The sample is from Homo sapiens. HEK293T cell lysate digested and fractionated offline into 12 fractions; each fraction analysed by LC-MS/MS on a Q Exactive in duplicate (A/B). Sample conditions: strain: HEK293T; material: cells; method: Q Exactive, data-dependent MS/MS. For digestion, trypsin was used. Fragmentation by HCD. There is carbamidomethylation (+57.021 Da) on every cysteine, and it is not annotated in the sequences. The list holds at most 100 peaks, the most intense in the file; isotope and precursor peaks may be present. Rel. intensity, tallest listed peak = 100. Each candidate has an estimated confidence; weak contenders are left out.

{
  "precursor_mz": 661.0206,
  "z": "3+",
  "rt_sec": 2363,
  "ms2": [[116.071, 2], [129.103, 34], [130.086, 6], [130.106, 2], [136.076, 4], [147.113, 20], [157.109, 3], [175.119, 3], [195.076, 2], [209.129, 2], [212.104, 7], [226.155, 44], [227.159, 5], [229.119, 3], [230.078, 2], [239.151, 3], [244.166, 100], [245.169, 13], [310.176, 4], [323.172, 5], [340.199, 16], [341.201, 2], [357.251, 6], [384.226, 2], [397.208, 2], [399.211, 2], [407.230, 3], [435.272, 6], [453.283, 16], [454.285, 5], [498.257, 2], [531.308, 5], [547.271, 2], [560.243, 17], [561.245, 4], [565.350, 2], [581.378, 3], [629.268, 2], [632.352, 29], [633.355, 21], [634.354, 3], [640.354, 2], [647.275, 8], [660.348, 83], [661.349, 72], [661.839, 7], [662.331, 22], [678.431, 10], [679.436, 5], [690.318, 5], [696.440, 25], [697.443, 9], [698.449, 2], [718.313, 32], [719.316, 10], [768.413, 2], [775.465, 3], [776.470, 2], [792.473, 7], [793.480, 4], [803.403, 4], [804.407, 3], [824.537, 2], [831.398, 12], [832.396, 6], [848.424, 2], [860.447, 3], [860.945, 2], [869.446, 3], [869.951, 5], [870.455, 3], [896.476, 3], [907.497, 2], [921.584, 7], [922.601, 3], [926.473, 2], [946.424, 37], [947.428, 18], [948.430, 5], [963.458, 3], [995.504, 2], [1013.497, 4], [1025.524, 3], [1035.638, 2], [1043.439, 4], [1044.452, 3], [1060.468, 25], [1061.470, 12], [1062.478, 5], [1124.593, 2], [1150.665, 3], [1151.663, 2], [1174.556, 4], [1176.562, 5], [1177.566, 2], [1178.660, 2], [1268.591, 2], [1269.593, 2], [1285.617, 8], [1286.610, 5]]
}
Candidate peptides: {"RNSSDSAIDNPKPNKLPK": "very strong"}
From protein: Transcriptional regulator ATRX (ATRX, P46100)
Residues: 701-718
Taxon: Homo sapiens
Residues whose order the peaks leave open: R1-D5, P13-K15
Explained peaks: 244.166: y2 | 226.155: y2-H2O | 946.424: b9 | 129.103: y1-H2O | 718.313: b7 | 1060.468: b10 | 696.440: y6 | 147.113: y1 | 947.428: b9 isotope | 560.243: b5 | 453.283: int(PNKL) | 340.199: int(NPK) | 245.169: y2 isotope | 831.398: b8 | 1061.470: b10 isotope | 678.431: int(PKPNKL) | 719.316: b7 isotope | 697.443: y6 isotope | 1285.617: b12 | 647.275: b6 | 921.584: y8 | 212.104: int(NP) | 130.086: y1-NH3 | 357.251: y3 | 832.396: b8 isotope | 948.430: b9 2nd isotope | 1062.478: b10 2nd isotope | 227.159: y2-H2O isotope | 869.951: b16²⁺ isotope | 1286.610: b12 isotope | 690.318: a7 | 679.436: int(PKPNKL) isotope | 454.285: int(PNKL) isotope | 1043.439: b10-NH3 | 561.245: b5 isotope | 803.403: a8 | 869.446: b16²⁺ | 860.447: b16-H2O²⁺ | 229.119: int(ID) | 1150.665: y10 | 1044.452: b10-NH3 isotope | 804.407: a8 isotope | 870.455: b16²⁺ 2nd isotope | 698.449: y6 2nd isotope | 341.201: int(NPK) isotope | 629.268: b6-H2O | 1035.638: y9 | 1268.591: b12-NH3 | 1151.663: y10 isotope | 860.945: b16-H2O²⁺ isotope | 824.537: y7 | 565.350: int(PKPNK) | 230.078: int(DN) | 130.106: y1-H2O isotope | 1269.593: b12-NH3 isotope